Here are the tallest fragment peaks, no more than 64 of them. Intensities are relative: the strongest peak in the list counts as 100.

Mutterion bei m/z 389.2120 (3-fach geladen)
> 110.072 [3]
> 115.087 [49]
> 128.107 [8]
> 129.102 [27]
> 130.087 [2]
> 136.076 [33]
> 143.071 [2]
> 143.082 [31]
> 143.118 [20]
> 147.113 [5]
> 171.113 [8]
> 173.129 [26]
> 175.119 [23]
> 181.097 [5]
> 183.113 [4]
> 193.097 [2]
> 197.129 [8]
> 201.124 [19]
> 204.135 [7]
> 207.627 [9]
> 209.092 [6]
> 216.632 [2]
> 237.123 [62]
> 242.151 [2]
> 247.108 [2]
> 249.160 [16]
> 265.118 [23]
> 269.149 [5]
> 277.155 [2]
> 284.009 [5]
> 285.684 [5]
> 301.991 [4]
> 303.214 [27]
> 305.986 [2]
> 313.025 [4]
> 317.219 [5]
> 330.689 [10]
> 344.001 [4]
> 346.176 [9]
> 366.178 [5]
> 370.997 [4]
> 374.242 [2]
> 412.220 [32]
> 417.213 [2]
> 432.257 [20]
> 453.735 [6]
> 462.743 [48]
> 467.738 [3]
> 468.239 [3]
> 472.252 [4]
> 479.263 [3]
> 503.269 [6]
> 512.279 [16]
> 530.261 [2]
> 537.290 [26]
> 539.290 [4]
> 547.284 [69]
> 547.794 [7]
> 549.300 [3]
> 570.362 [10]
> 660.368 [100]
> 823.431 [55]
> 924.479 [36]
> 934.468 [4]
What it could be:
#1 AAVTYIDEKR | secure, 99%
Molecular formula: C51H84N14O17 | Intensity explained: 80% | Cleavages seen: 9 of 9 | Species: Homo sapiens | Measured neutral mass: 1164.614 Da
What each peak is:
> 110.072 [3] [none]
> 115.087 [49] [a2]
> 128.107 [8] [none]
> 129.102 [27] [none]
> 130.087 [2] [none]
> 136.076 [33] [immonium Y]
> 143.071 [2] [none]
> 143.082 [31] [b2]
> 143.118 [20] [int. AV-CO]
> 147.113 [5] [none]
> 171.113 [8] [int. AV]
> 173.129 [26] [int. VT-CO]
> 175.119 [23] [y1]
> 181.097 [5] [none]
> 183.113 [4] [int. VT-H2O]
> 193.097 [2] [none]
> 197.129 [8] [none]
> 201.124 [19] [int. VT]
> 204.135 [7] [none]
> 207.627 [9] [y3-H2O^2]
> 209.092 [6] [none]
> 216.632 [2] [y3^2]
> 237.123 [62] [int. TY-CO]
> 242.151 [2] [b3]
> 247.108 [2] [int. TY-H2O]
> 249.160 [16] [int. YI-CO]
> 265.118 [23] [int. TY]
> 269.149 [5] [none]
> 277.155 [2] [int. YI]
> 284.009 [5] [none]
> 285.684 [5] [none]
> 301.991 [4] [none]
> 303.214 [27] [y2]
> 305.986 [2] [none]
> 313.025 [4] [none]
> 317.219 [5] [none]
> 330.689 [10] [y5^2]
> 344.001 [4] [none]
> 346.176 [9] [none]
> 366.178 [5] [none]
> 370.997 [4] [none]
> 374.242 [2] [none]
> 412.220 [32] [y6^2]
> 417.213 [2] [none]
> 432.257 [20] [y3]
> 453.735 [6] [y7-H2O^2]
> 462.743 [48] [y7^2]
> 467.738 [3] [none]
> 468.239 [3] [none]
> 472.252 [4] [none]
> 479.263 [3] [none]
> 503.269 [6] [y8-H2O^2]
> 512.279 [16] [y8^2]
> 530.261 [2] [y4-NH3]
> 537.290 [26] [none]
> 539.290 [4] [none]
> 547.284 [69] [y4]
> 547.794 [7] [y9^2]
> 549.300 [3] [none]
> 570.362 [10] [none]
> 660.368 [100] [y5]
> 823.431 [55] [y6]
> 924.479 [36] [y7]
> 934.468 [4] [none]

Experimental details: Sample: Homo sapiens. MS/MS fragmentation: HCD.